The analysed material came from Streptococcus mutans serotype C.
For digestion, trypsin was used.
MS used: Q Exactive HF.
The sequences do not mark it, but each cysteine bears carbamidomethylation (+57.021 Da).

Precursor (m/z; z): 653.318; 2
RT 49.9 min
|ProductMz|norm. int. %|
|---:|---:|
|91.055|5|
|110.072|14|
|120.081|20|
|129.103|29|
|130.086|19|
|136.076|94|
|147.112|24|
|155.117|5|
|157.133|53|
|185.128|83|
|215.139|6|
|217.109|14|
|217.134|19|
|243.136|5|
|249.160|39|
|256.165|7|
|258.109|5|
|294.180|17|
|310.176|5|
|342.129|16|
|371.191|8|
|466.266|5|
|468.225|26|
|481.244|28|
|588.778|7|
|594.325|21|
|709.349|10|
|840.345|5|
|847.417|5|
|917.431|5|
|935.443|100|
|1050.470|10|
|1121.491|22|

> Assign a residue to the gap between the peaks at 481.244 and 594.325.
The residue matching the gap of 113.081 is leucine or isoleucine (L/I), residue mass 113.084.

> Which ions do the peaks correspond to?
147.112 is y(1) +K, 310.176 is y(2) +Y, 481.244 is y(4) +GN, 594.325 is y(5) +I, 709.349 is y(6) +D, 935.443 is y(8) +PE, 468.225 is y(8)^2, 1050.470 is y(9) +D, 185.128 is b(2) +LA, 256.165 is b(3) +A, 371.191 is b(4) +D, 129.103 is y(1)-H2O, 130.086 is y(1)-NH3, 917.431 is y(8)-H2O, 157.133 is a(2), 258.109 is internal AAD, 342.129 is internal DPE, 136.076 is immonium Y

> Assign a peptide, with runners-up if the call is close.
LAADPEDIGNYK
Confidence: very strong, 99%